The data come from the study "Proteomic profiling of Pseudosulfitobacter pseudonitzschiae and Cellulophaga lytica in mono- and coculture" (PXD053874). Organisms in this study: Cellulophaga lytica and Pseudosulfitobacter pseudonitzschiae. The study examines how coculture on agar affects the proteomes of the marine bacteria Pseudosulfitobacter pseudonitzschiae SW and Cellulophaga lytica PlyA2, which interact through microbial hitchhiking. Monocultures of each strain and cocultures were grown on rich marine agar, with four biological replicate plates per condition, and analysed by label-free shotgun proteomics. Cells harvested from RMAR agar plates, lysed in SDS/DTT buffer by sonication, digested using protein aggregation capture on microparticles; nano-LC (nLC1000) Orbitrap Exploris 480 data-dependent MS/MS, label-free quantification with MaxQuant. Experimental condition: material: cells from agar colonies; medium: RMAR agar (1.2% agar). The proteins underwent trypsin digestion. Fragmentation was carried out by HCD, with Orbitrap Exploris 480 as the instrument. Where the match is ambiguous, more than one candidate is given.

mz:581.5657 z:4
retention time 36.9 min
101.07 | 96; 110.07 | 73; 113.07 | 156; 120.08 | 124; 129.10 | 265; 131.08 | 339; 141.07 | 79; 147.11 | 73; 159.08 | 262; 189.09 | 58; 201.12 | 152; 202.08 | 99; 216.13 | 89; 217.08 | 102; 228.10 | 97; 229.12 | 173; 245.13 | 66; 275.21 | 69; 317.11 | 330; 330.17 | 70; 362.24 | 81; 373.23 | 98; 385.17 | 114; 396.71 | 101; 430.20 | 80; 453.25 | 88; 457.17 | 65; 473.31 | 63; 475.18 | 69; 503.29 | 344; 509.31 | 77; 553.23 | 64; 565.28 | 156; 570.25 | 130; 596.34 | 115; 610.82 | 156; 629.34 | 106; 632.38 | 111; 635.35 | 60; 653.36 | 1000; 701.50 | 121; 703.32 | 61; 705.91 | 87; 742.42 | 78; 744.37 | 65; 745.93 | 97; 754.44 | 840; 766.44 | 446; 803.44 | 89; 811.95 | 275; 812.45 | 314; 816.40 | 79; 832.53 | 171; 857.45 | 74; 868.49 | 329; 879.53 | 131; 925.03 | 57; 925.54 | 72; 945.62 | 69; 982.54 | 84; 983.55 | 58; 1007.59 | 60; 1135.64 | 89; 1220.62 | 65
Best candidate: GTSNDILDPFKQQLIGSFSKK, probability 0.99
Molecular formula: C104H167N27O33; Protein: Nitroreductase (Celly_3039, F0RDB4); Precursor neutral mass: 2322.234 Da; Residues the ladder does not order: G1-T2, S3-N4
Peak identities:
imm(Q)	101.07
imm(F)	120.08
y1-H2O	129.10
a2	131.08
b2-H2O	141.07
y1	147.11
b2	159.08
int TS	189.09
int DI-CO	201.12
int SN	202.08
int SK	216.13
b3-H2O	228.10
int DI	229.12
int PF	245.13
y2	275.21
int SND	317.11
y3	362.24
int PFK	373.23
b5-H2O	457.17
b5	475.18
y13^3+	503.29
y4	509.31
b6-H2O	570.25
y5	596.34
int PFKQQ	629.34
y11^2+	632.38
y6-H2O	635.35
y6	653.36
y12^2+	705.91
int PFKQQL	742.42
y13-NH3^2+	745.93
y13^2+	754.44
y7	766.44
y14-NH3^2+	803.44
y14^2+	811.95
y14^2+ 13C	812.45
y15^2+	868.49
y8	879.53
y16^2+	925.03
y16^2+ 13C	925.54
y17^2+	982.54
y9	1007.59
y10	1135.64